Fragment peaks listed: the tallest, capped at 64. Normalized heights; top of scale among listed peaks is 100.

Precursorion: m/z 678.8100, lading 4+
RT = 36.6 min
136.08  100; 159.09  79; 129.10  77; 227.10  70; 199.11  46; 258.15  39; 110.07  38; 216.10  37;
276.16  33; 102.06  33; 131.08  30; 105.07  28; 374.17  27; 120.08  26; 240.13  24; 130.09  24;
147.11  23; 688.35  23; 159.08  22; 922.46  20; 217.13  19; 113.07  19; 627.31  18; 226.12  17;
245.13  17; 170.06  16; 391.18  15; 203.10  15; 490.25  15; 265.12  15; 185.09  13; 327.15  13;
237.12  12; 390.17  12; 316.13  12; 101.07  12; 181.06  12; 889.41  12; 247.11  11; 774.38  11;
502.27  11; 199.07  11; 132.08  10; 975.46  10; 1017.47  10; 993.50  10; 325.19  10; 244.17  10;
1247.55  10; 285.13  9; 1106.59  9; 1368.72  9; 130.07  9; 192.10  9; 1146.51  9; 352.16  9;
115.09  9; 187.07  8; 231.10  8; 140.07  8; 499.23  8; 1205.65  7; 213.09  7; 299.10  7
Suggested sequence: GTWEKPFEPEYTTEQDFHVDEK
Assignment confidence: 99%
Other contenders: nothing close
Modified residues: none
Error: +3.0 ppm
Explained intensity: 75%
Bond coverage: 12 of 21
Residues whose order the peaks leave open: G1-T2, W3-E8, P9-T12
What each peak is: 147.11 [y1+], 276.16 [y2+], 391.18 [y3+], 490.25 [y4+], 627.31 [y5+], 774.38 [y6+], 889.41 [y7+], 1017.47 [y8+], 1146.51 [y9+], 1247.55 [y10+], 159.08 [b2+], 975.46 [b8+], 129.10 [y1-H2O+], 130.09 [y1-NH3+], 258.15 [y2-H2O+], 327.15 [b3-H2O+], 131.08 [a2+], 185.09 [int TT-H2O], 199.11 [int EP-CO], 203.10 [int TT], 213.09 [int TE-H2O], 217.13 [int PF-CO], 227.10 [int EP], 231.10 [int TE], 237.12 [int YT-CO], 245.13 [int PF], 247.11 [int YT-H2O], 265.12 [int YT], 285.13 [int FH], 316.13 [int WE], 352.16 [int HVD], 374.17 [int PFE], 390.17 [int PEY], 499.23 [int DFHV], 502.27 [int EKPF], 101.07 [Imm-Q], 102.06 [Imm-E], 110.07 [Imm-H], 120.08 [Imm-F], 136.08 [Imm-Y], 159.09 [Imm-W]

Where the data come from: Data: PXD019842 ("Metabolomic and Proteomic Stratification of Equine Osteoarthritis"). The material is from Equus caballus. Sample details: material: synovial fluid; extract: native (no depletion). enzyme=trypsin. Measured on Q Exactive.